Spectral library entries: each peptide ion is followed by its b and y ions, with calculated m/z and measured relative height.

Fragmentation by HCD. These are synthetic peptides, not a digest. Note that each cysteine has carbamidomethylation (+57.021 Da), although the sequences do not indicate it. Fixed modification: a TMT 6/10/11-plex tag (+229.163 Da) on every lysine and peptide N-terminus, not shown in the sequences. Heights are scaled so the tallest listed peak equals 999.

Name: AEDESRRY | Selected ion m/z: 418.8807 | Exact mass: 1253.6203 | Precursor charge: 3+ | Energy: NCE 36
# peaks
'545.277' '999' = b3
'291.161' '470' = y4²⁺
'355.683' '380' = y5²⁺
'301.207' '310' = b1
'430.250' '260' = b2
'674.319' '170' = b4
'338.182' '110' = y2
'413.196' '80' = y6²⁺
'182.081' '60' = y1
'477.717' '50' = y7²⁺
'459.230' '40' = b6²⁺
END

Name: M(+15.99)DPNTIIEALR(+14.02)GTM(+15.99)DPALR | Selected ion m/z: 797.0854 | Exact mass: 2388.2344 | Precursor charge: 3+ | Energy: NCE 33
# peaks
'456.293' '999' = y4
'967.482' '200' = b15²⁺
'492.233' '110' = b2
'175.119' '80' = y1
'949.512' '80' = y17²⁺
'615.835' '30' = y11²⁺
'377.206' '20' = b1
'757.416' '20' = b11²⁺
'876.424' '20' = y8
'804.376' '10' = b5
END

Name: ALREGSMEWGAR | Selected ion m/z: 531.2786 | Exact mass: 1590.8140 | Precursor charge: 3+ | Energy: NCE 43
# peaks
'175.119' '999' = y1
'489.257' '799' = y4
'552.289' '490' = b8²⁺
'301.207' '460' = b1
'303.178' '360' = y3
'414.291' '360' = b2
'618.299' '290' = y5
'285.700' '180' = b3²⁺
'893.393' '170' = y8
'487.768' '150' = b7²⁺
'673.840' '150' = b10²⁺
'422.248' '130' = b6²⁺
'749.340' '130' = y6
'1022.436' '130' = y9
'645.329' '90' = b9²⁺
'246.156' '80' = y2
'836.372' '70' = y7
'350.221' '50' = b4²⁺
'1103.572' '50' = b8
'378.732' '40' = b5²⁺
'589.772' '20' = y10²⁺
'843.489' '20' = b6
'974.529' '20' = b7
END

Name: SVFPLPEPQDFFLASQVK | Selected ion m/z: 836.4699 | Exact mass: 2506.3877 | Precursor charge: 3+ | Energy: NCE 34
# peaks
'773.476' '999' = b5
'999.571' '759' = b7
'376.276' '539' = y1
'690.435' '529' = y4
'475.344' '509' = y2
'563.339' '460' = b3
'761.472' '460' = y5
'874.556' '180' = y6
'603.403' '170' = y3
'416.271' '120' = b2
'1021.624' '120' = y7
'754.919' '70' = y11²⁺
'1339.710' '60' = b10
'660.392' '50' = b4
'1283.720' '40' = y9
'317.202' '30' = b1
'1168.693' '30' = y8
'1224.683' '30' = b9
'1486.778' '30' = b11
'1508.831' '20' = y11
'1633.846' '20' = b12
'867.967' '10' = y13²⁺
'870.529' '10' = b6
END

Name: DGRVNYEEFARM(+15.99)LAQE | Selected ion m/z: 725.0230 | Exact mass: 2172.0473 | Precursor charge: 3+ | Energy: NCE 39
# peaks
'596.793' '999' = b8²⁺
'670.328' '789' = b9²⁺
'345.197' '749' = b1
'705.846' '549' = b10²⁺
'532.272' '500' = b7²⁺
'279.664' '490' = b3²⁺
'148.060' '290' = y1
'386.219' '230' = b5²⁺
'276.119' '140' = y2
'402.219' '120' = b2
'771.431' '110' = b5
'467.751' '90' = b6²⁺
'763.377' '70' = y6
'808.375' '60' = y13²⁺
'1063.537' '60' = b7
'1192.580' '60' = b8
'1339.648' '50' = b9
'347.156' '40' = y3
'558.320' '40' = b3
'783.897' '40' = b11²⁺
'913.956' '40' = b13²⁺
'1410.685' '40' = b10
END

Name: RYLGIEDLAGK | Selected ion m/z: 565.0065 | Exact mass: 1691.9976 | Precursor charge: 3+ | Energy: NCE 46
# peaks
'433.297' '999' = y2
'504.334' '979' = y3
'538.801' '979' = b7²⁺
'360.224' '350' = b4²⁺
'1076.594' '350' = b7
'481.287' '310' = b6²⁺
'617.418' '290' = y4
'376.276' '280' = y1
'719.440' '280' = b4
'193.639' '210' = b1²⁺
'386.271' '200' = b1
'275.171' '130' = b2²⁺
'961.567' '120' = b6
'732.445' '110' = y5
'416.766' '100' = b5²⁺
'331.713' '70' = b3²⁺
'832.524' '70' = b5
'662.419' '60' = b3
'595.343' '40' = b8²⁺
'861.488' '40' = y6
'549.335' '30' = b2
'572.842' '20' = y9²⁺
'1189.678' '20' = b8
END

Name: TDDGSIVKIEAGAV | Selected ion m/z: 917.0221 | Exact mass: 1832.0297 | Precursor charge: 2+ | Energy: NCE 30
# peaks
'916.567' '999' = y7
'758.935' '729' = b10²⁺
'858.483' '639' = b13²⁺
'561.272' '569' = b3
'794.453' '490' = b11²⁺
'822.964' '410' = b12²⁺
'694.403' '370' = y12²⁺
'637.871' '360' = b8²⁺
'446.245' '240' = b2
'1272.772' '240' = y11
'818.409' '90' = b6
'1387.820' '90' = b9
'331.218' '80' = b1
'1015.635' '70' = y8
'705.325' '60' = b5
'618.293' '30' = b4
'1128.719' '20' = y9
'1215.751' '20' = y10
'1274.736' '20' = b8
'1502.826' '20' = y13
END

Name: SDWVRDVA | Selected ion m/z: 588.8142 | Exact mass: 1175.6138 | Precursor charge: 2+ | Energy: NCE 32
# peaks
'494.756' '999' = b6²⁺
'745.399' '769' = y6
'432.229' '659' = b2
'618.308' '380' = b3
'717.377' '330' = b4
'544.290' '260' = b7²⁺
'437.243' '210' = b5²⁺
'860.426' '110' = y7
'559.320' '70' = y5
'317.202' '60' = b1
'460.251' '60' = y4
'189.123' '30' = y2
'304.150' '20' = y3
END

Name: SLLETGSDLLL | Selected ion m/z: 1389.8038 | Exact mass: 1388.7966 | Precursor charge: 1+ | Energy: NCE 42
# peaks
'317.202' '999' = b1
'430.286' '879' = b2
'543.370' '430' = b3
'672.413' '350' = b4
'1032.541' '150' = b8
'773.461' '80' = b5
'830.482' '30' = b6
'917.514' '30' = b7
'245.186' '10' = y2
END

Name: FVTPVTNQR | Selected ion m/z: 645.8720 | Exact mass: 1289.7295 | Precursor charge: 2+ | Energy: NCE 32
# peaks
'577.355' '999' = b3
'377.239' '839' = b1
'714.389' '809' = y6
'914.505' '739' = y8
'476.307' '679' = b2
'815.437' '639' = y7
'773.476' '589' = b5
'175.119' '470' = y1
'874.524' '270' = b6
'1116.625' '190' = b8
'988.567' '160' = b7
'303.178' '80' = y2
'518.268' '80' = y4
'417.220' '50' = y3
'617.337' '50' = y5
'357.698' '20' = y6²⁺
'674.407' '20' = b4
END

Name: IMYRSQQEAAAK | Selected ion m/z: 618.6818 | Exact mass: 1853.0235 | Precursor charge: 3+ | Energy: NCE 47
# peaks
'474.295' '999' = b2
'376.276' '989' = y1
'343.254' '829' = b1
'447.313' '739' = y2
'518.350' '699' = y3
'589.387' '539' = y4
'637.358' '410' = b3
'633.329' '390' = b8²⁺
'668.848' '220' = b9²⁺
'718.430' '200' = y5
'880.491' '130' = b5
'568.808' '120' = b7²⁺
'397.233' '110' = b4²⁺
'846.488' '100' = y6
'690.875' '80' = y10²⁺
'1061.579' '80' = y8
'704.366' '70' = b10²⁺
'1380.743' '60' = y10
END

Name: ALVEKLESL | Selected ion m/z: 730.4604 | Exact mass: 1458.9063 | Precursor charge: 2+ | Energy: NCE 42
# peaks
'301.207' '999' = b1
'414.291' '939' = b2
'513.360' '529' = b3
'642.402' '450' = b4
'500.334' '370' = b5²⁺
'621.397' '310' = b7²⁺
'556.876' '200' = b6²⁺
'818.518' '160' = y5
'947.561' '140' = y6
'1046.630' '130' = y7
'1159.714' '90' = y8
'664.913' '70' = b8²⁺
'219.134' '40' = y2
'132.102' '20' = y1
END

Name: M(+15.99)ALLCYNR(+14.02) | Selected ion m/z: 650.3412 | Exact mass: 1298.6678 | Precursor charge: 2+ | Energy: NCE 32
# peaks
'189.135' '999' = y1
'923.477' '559' = y7
'377.206' '390' = b1
'561.327' '350' = b3
'674.411' '350' = b4
'739.356' '290' = y5
'626.271' '280' = y4
'852.440' '240' = y6
'448.243' '180' = b2
'834.442' '180' = b5
'466.241' '140' = y3
'1111.548' '110' = b7
'303.178' '70' = y2
'997.505' '60' = b6
END

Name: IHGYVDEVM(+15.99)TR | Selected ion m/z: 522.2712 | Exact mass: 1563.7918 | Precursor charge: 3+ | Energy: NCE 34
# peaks
'537.335' '999' = b3
'269.171' '959' = b3²⁺
'240.660' '729' = b2²⁺
'350.703' '619' = b4²⁺
'522.270' '609' = y4
'766.340' '549' = y6
'700.398' '380' = b4
'343.254' '370' = b1
'457.750' '360' = b6²⁺
'480.313' '340' = b2
'651.313' '220' = y5
'865.408' '180' = y7
'423.202' '140' = y3
'175.119' '120' = y1
'400.237' '110' = b5²⁺
'276.167' '80' = y2
'799.466' '40' = b5
'914.493' '40' = b6
'261.639' '20' = y4²⁺
'1028.472' '20' = y8
'1043.536' '20' = b7
'1085.493' '20' = y9
'571.806' '10' = b8²⁺
END